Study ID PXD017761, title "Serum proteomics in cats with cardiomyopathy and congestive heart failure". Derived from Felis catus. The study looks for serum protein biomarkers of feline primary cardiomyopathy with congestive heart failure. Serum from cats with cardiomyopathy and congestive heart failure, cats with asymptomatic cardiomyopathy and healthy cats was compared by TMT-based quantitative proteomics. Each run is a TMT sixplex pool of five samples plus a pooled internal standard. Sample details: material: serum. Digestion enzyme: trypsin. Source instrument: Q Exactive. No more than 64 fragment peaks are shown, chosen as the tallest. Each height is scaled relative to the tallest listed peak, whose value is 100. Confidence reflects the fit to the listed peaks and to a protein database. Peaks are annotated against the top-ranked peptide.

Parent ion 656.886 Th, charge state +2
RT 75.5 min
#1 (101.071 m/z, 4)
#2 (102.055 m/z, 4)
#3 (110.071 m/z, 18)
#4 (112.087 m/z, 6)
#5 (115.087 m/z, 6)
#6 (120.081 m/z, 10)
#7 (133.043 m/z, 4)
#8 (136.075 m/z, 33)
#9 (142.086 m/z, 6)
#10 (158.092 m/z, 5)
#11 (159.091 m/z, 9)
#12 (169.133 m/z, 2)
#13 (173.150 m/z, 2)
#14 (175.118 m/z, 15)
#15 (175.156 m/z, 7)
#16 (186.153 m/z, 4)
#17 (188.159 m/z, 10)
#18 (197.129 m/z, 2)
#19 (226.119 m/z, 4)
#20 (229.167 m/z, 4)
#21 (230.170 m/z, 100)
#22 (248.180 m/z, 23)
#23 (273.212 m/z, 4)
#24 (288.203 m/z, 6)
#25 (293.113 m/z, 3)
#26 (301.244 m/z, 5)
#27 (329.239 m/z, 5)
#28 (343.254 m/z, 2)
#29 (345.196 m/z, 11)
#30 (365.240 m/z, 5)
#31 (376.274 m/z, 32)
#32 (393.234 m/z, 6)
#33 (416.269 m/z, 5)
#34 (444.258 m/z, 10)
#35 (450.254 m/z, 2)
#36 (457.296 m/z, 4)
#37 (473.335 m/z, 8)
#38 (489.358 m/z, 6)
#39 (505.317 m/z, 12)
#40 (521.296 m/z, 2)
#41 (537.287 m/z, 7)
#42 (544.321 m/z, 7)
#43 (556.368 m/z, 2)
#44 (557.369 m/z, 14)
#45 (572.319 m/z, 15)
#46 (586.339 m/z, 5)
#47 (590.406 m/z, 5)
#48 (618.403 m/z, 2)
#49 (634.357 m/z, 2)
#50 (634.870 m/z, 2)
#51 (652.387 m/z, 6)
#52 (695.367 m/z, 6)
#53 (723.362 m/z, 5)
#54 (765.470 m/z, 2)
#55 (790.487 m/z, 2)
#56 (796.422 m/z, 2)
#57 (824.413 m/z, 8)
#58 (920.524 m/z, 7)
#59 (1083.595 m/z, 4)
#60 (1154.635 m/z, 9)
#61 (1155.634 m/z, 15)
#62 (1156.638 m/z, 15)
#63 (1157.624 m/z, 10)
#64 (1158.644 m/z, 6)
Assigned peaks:
- y1 +K(tmt), 376.274
- y2 +I, 489.358
- y3 +T, 590.406
- b1 +(tmt)-Y, 393.234
- b2 +G, 450.254
- b3 +S, 537.287
- b4 +W, 723.362
- b5 +T, 824.413
- a1, 365.240
- a4, 695.367
- a5, 796.422
- immonium Y, 136.075
- immonium W, 159.091
- cleaved tag, 230.170
Sequences that fit: {"(tmt)-YGSWTIK(tmt)": "99%"}
Modifications: a TMT 6/10/11-plex tag on the N-terminus and a TMT 6/10/11-plex tag on K7
Elemental formula: C57[13C]8H99N11[15N]2O15
Monoisotopic mass: 1311.7593 Da
Matched intensity: 40%
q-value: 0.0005
Protein: Anaphylatoxin-like domain-containing protein (A0ABI7X0R5)
Residues whose order the peaks leave open: none